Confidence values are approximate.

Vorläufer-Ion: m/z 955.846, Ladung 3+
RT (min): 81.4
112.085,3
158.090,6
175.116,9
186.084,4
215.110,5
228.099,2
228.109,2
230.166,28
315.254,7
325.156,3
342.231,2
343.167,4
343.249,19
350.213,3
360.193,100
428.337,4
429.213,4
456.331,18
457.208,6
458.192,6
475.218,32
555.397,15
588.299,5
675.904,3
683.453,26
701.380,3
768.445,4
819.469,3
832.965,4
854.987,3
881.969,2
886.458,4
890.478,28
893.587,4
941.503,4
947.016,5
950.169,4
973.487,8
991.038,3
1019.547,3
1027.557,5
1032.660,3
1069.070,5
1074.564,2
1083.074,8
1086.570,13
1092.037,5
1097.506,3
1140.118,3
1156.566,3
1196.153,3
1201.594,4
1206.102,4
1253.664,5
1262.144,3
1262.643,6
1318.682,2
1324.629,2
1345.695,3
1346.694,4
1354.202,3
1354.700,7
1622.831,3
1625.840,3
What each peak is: [(112.085, "imm. R-NH3"), (158.090, "y1-NH3"), (175.116, "y1"), (186.084, "int(GQ)"), (215.110, "y2-NH3"), (230.166, "intact tag"), (315.254, "a1"), (343.167, "y4-NH3"), (343.249, "b1"), (360.193, "y4"), (428.337, "a2"), (456.331, "b2"), (458.192, "y5-NH3"), (475.218, "y5"), (555.397, "b3"), (588.299, "y6"), (675.904, "b10^2+"), (683.453, "b4"), (701.380, "y7"), (768.445, "b12^2+"), (832.965, "b13^2+"), (881.969, "b14-NH3^2+"), (886.458, "y9"), (890.478, "b14^2+"), (893.587, "b6"), (947.016, "b15^2+"), (950.169, "precursor-NH3^3+"), (973.487, "y10"), (1032.660, "b7-NH3"), (1074.564, "b18-NH3^2+"), (1083.074, "b18^2+"), (1086.570, "y11"), (1092.037, "y21^2+"), (1196.153, "b20^2+"), (1201.594, "y12"), (1253.664, "b21^2+"), (1262.144, "y24^2+"), (1262.643, "y24^2+ 13C")]
Putative peptide: [TMT6plex]-LLVQPIREATGQEDISGQLIN[Deamidated]GAGR
Match confidence: 99%
Competing matches: -
Elemental formula: C120[13C]4H210N35[15N]O41; Intensity explained: 82%; Bond coverage: 16 of 24; Protein match: WD repeat-containing protein 81 (Wdr81, Q5ND34); Protein positions: 606-630; Protein's organism: Mus musculus; Measured neutral mass: 2864.516 Da

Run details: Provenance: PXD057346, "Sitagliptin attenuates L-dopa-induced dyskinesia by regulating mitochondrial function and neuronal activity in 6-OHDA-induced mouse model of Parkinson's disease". The sample was taken from Mus musculus. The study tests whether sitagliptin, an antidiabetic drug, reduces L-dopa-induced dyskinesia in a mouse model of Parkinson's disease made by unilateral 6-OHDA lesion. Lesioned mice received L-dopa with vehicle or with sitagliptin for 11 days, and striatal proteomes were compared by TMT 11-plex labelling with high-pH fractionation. Sample details: run type: fraction series; material: striatum; mixed conditions: vehicle + L-dopa and sitagliptin + L-dopa; fraction: fraction 03. The digesting enzyme was trypsin. Acquisition details: instrument Orbitrap Exploris 240, fragmentation HCD.